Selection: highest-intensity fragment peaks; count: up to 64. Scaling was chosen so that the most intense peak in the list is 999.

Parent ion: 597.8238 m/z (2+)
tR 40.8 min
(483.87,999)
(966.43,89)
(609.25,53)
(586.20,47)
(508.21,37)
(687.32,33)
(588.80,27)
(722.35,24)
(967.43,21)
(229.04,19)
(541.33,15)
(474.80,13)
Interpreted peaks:
y8^2+	483.87
y8	966.43
y5	609.25
b5	586.20
y4	508.21
b6	687.32
precursor-H2O^2+	588.80
y6	722.35
y8 isotope	967.43
b2	229.04
Plausible peptides:
1) LDPFLTPYTK (99%)
Modifications: none
Elemental formula: C58H87N11O16
Calculated monoisotopic mass: 1193.6332 Da
Matched intensity: 98%
Bonds covered: 4 of 9
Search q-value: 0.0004
Neutral mass: 1193.633 Da
Residues whose order the peaks leave open: L1-D2, P3-F4, P7-K10

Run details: Experimental condition: run type: standard; material: synthetic tryptic peptide pool. Measured on Orbitrap Fusion ETD (CID). Fragment masses are of low resolution, good to about 0.5 m/z. Source: synthetic peptides.